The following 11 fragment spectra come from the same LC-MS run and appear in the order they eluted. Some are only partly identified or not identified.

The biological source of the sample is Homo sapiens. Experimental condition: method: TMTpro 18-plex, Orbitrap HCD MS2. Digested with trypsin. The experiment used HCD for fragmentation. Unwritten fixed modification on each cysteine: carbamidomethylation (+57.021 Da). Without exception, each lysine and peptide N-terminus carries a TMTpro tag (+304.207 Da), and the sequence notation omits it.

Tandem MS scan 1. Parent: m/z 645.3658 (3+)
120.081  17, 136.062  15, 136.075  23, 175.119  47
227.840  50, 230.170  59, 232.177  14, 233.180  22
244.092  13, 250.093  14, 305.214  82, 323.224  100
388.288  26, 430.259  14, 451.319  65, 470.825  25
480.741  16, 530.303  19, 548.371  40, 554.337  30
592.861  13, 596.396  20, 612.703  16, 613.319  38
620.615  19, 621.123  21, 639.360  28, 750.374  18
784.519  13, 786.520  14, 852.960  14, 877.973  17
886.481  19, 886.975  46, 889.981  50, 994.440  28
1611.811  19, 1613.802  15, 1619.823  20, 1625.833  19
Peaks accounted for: none made
Suggested sequence: no peptide assigned

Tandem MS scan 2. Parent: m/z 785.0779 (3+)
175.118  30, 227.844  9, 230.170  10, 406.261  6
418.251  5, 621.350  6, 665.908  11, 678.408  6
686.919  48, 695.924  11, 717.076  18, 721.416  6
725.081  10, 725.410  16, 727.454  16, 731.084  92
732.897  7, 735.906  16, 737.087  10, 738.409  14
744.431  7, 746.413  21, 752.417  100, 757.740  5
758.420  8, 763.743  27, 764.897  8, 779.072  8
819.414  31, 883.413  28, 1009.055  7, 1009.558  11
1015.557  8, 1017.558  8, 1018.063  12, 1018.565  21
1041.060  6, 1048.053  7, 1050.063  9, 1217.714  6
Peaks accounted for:
- 175.118: y1 +R
- 418.251: y3 +SR
- 727.454: y6 +PVI
- 735.906: y10 2+
- 406.261: b1 +T
- 621.350: b3 +NT
- 883.413: b5 +M(ox)N(deam)
- 686.919: y10-H3PO4 2+
- 744.431: y11-H3PO4 2+
- 819.414: b5-CH4SO
- 764.897: b9-H3PO4 2+
- 1041.060: b14-H3PO4 2+
- 752.417: precursor-H3PO4 3+
- 763.743: precursor-CH4SO 3+
- 779.072: precursor-H2O 3+
Suggested sequence: TNTM(ox)N(deam)GSKS(ph)PVISRR [low]

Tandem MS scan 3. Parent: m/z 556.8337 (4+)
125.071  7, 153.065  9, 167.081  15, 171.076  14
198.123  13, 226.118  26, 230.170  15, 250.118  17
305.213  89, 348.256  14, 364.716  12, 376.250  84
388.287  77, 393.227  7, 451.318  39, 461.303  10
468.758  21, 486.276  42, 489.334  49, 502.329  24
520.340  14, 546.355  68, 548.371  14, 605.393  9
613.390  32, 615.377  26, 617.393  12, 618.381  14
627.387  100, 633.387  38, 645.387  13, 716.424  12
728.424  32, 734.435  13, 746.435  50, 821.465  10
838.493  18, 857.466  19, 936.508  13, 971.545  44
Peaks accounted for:
- 451.318: y1 +K
- 548.371: y2 +P
- 617.393: y3 +S(-h2o)
- 746.435: y4 +E
- 971.545: y6 +PQ
- 486.276: y6 2+
- 376.250: b1 +A
- 489.334: b2 +I
- 546.355: b3 +G
- 633.387: b4 +S
- 734.435: b5 +T
- 821.465: b6 +S
- 627.387: b7 2+ +K
- 728.424: y4-H2O
- 364.716: y4-H2O 2+
- 857.466: y5-NH3
- 615.377: b4-H2O
- 716.424: b5-H2O
- 618.381: b7-H2O 2+
- 348.256: a1
- 605.393: a4
- 167.081: int S(-h2o)P
- 198.123: int PQ-CO
- 226.118: int PQ
- 502.329: int SK-H2O
- 520.340: int SK
- 305.213: whole tag
Suggested sequence: AIGSTSKPQES(-h2o)PK [medium] or AIGSTSKPQE(-h2o)SPK [very low]
From protein: DNA repair protein XRCC1 (XRCC1, P18887)

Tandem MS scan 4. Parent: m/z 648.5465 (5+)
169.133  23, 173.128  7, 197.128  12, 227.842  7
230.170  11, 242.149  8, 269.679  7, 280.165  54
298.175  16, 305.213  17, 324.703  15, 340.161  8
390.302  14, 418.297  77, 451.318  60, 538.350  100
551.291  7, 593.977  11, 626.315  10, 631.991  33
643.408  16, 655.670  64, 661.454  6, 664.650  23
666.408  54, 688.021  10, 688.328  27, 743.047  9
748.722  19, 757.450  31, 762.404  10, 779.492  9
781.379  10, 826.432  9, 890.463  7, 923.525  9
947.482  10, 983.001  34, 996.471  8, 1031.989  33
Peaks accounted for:
- 451.318: y1 +K
- 538.350: y2 +S
- 269.679: y2 2+
- 666.408: y3 +Q
- 779.492: y4 +I
- 418.297: b1 +I
- 643.408: b3 +PQ
- 757.450: b4 +N
- 996.471: b14 2+
- 664.650: b14 3+
- 1031.989: b15 2+ +A
- 688.328: b15 3+
- 324.703: y3-H2O 2+
- 923.525: b6-H3PO4
- 762.404: b11-H3PO4 2+
- 826.432: b12-H3PO4 2+
- 890.463: b13-H3PO4 2+
- 947.482: b14-H3PO4 2+
- 983.001: b15-H3PO4 2+
- 390.302: a1
- 169.133: int PV-CO
- 197.128: int PV
- 242.149: int IQ
- 280.165: int PVT-H2O
- 298.175: int PVT
- 340.161: int PQN
- 305.213: whole tag
Suggested sequence: IPQNPS(ph)PHTHQQQNAPVTVIQSK selected as M+1 [fairly high]
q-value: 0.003
From protein: AT-rich interactive domain-containing protein 2 (ARID2, Q68CP9)

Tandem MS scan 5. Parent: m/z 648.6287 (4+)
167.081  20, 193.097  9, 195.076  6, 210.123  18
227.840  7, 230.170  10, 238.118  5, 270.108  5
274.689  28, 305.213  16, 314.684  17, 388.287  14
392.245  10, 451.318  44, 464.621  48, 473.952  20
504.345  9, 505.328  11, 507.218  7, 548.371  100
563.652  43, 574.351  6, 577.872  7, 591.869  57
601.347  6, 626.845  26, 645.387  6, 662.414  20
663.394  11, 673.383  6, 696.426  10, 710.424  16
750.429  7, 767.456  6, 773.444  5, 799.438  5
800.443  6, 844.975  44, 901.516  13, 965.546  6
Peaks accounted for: none made
Suggested sequence: not identified

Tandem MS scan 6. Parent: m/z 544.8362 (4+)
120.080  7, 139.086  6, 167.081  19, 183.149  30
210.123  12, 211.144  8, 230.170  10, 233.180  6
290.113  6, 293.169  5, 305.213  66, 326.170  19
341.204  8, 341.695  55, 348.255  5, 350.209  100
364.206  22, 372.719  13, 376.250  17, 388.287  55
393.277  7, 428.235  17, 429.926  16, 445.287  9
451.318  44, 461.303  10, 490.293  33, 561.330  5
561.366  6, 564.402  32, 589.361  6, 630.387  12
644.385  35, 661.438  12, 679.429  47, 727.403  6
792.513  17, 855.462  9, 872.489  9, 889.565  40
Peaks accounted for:
- 451.318: y1 +K
- 564.402: y2 +L
- 679.429: y3 +D
- 792.513: y4 +L
- 889.565: y5 +P
- 445.287: y5 2+
- 661.438: y6 2+ +K
- 376.250: b1 +A
- 490.293: b2 +N
- 561.330: b3 +A
- 727.403: b5 +S(-h2o)P
- 855.462: b6 +Q
- 644.385: b7 2+ +K
- 348.255: a1
- 326.170: int PLD
- 305.213: whole tag
Suggested sequence: ANAS(-h2o)PQKPLDLK [fairly high]
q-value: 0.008
From protein: Nuclear receptor corepressor 2 (NCOR2, Q9Y618)

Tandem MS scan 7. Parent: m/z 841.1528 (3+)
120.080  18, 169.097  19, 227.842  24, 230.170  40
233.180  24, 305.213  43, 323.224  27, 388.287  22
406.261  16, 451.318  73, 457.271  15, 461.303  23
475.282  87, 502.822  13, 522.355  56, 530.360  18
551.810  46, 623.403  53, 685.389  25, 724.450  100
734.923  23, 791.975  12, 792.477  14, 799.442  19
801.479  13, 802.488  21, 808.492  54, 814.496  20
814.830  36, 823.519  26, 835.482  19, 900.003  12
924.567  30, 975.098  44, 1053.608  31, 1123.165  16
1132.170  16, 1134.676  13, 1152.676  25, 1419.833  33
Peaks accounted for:
- 451.318: y1 +K
- 522.355: y2 +A
- 623.403: y3 +T
- 724.450: y4 +T
- 823.519: y5 +V
- 924.567: y6 +T
- 1053.608: y7 +E
- 1152.676: y8 +V
- 1419.833: y11 +PAV
- 975.098: y13 2+ +PK
- 406.261: b1 +T
- 551.810: b4 2+ +S(ph)PK
- 685.389: b7 2+ +PAV
- 734.923: b8 2+ +V
- 799.442: b9 2+ +E
- 1134.676: y8-H2O
- 475.282: b2-H3PO4
- 502.822: b4-H3PO4 2+
- 808.492: precursor-H3PO4 3+
- 835.482: precursor-NH3 3+
- 169.097: int PA
- 530.360: int PK
- 305.213: whole tag
Suggested sequence: TS(ph)PKPAVVETVTTAK [high]
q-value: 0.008
From protein: Methionine--tRNA ligase, cytoplasmic (MARS1, P56192)

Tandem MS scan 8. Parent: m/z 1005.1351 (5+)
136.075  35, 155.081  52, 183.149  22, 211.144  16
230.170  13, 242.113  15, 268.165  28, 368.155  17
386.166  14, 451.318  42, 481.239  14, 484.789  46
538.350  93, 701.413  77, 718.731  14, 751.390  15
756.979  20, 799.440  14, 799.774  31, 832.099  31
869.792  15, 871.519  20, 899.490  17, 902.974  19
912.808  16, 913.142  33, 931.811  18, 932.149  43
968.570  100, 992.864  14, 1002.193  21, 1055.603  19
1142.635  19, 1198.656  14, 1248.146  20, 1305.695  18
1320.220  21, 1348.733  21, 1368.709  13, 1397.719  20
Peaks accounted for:
- 451.318: y1 +K
- 538.350: y2 +S
- 701.413: y3 +Y
- 871.519: y5 +GL
- 968.570: y6 +P
- 484.789: y6 2+
- 1055.603: y7 +S
- 1142.635: y8 +S
- 1305.695: y9 +Y
- 756.979: b5 2+
- 751.390: b11 3+
- 832.099: b13 3+ +LE
- 869.792: b14 3+ +L
- 1368.709: b15 2+ +E
- 912.808: b15 3+
- 931.811: b16 3+ +G
- 1198.656: b13-H3PO4 2+
- 155.081: int GP
- 183.149: int PL-CO
- 211.144: int PL
- 242.113: int PGS
- 268.165: int GPL
- 386.166: int PGSGS
- 136.075: Y immonium
- 913.142: b15 3+ iso1
- 932.149: b16 3+ iso1
Suggested sequence: KKLDDQS(ph)EDEALELEGPLITPGSGSIYSSPGLYSK selected as M+1 [medium] or KKLDDQSEDEALELEGPLIT(ph)PGSGSIYSSPGLYSK selected as M+1 [very low]

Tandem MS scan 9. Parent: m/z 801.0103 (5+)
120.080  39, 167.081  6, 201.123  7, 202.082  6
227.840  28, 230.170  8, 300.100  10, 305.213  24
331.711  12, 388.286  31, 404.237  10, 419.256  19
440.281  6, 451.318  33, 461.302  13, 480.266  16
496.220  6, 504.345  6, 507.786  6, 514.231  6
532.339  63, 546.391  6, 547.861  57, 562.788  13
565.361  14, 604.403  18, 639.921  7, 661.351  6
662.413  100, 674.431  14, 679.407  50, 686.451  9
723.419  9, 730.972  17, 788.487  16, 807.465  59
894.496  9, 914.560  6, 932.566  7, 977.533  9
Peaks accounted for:
- 451.318: y1 +K
- 565.361: y2 +N
- 662.413: y3 +P
- 331.711: y3 2+
- 547.861: y4 2+ +K
- 604.403: y5 2+ +I
- 639.921: y6 2+ +A
- 723.419: y7 2+ +S(ph)
- 419.256: b1 +N
- 532.339: b2 +I
- 679.407: b3 +F
- 807.465: b4 +Q
- 894.496: b5 +S
- 674.431: y7-H3PO4 2+
- 730.972: y8-H3PO4 2+
- 788.487: y9-H3PO4 2+
- 977.533: b6-H3PO4
- 504.345: a2
- 201.123: int SL
- 202.082: int SN
- 546.391: int IK
- 120.080: F immonium
- 305.213: whole tag
Suggested sequence: NIFQST(ph)M(ox)LTEATTSNSSLDIS(ph)AIKPNK selected as M+1 [medium] or NIFQS(ph)TM(ox)LTEATTSNSSLDIS(ph)AIKPNK selected as M+1 [very low] or NIFQSTM(ox)LTEATTS(ph)NSSLDIS(ph)AIKPNK selected as M+1 [very low] or NIFQSTM(ox)LTEATTSNS(ph)SLDIS(ph)AIKPNK selected as M+1 [very low]
From protein: Mis18-binding protein 1 (MIS18BP1, Q6P0N0)

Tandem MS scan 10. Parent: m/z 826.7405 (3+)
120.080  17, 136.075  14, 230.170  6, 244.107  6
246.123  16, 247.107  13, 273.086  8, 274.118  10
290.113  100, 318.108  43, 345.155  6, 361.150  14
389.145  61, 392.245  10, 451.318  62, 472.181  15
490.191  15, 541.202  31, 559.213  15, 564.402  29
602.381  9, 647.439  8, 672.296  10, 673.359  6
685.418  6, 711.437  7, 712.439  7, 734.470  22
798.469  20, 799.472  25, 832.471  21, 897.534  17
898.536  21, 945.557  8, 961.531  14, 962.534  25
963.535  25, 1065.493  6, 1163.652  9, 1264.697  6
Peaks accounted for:
- 392.245: b1 +S
- 602.381: b3 +PI
- 832.471: b5 +TE
- 945.557: b6 +L
- 673.359: y7-H3PO4
- 1065.493: y11-H3PO4
- 685.418: b4-H2O
- 136.075: Y immonium
Suggested sequence: SPITELLEQN(deam)GGYGS(ph)ATLSR [low]

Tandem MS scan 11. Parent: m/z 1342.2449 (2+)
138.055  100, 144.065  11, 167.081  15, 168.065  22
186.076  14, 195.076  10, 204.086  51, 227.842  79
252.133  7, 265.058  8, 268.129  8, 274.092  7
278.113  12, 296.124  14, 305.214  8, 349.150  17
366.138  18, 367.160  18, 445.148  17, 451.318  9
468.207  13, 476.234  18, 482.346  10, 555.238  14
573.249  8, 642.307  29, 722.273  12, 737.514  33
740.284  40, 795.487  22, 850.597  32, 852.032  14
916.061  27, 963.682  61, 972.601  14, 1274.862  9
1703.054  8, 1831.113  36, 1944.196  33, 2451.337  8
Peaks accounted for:
- 476.234: y5
- 740.284: y7 +PS(ph)
- 737.514: b1 +K
- 850.597: b2 +I
- 963.682: b3 +I
- 1274.862: b6 +PTL
- 795.487: b9 2+ +EEG
- 1703.054: b10 +L
- 852.032: b10 2+
- 1831.113: b11 +Q
- 916.061: b11 2+
- 1944.196: b12 +L
- 972.601: b12 2+
- 642.307: y7-H3PO4
- 722.273: y7-H2O
- 265.058: int PS(ph)
- 305.214: whole tag
Suggested sequence: KIIPTLEEGLQLPS(ph)PTATS [high]
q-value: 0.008
From protein: Heterogeneous nuclear ribonucleoprotein K (HNRNPK, P61978)
Termini: one end was not made by the enzyme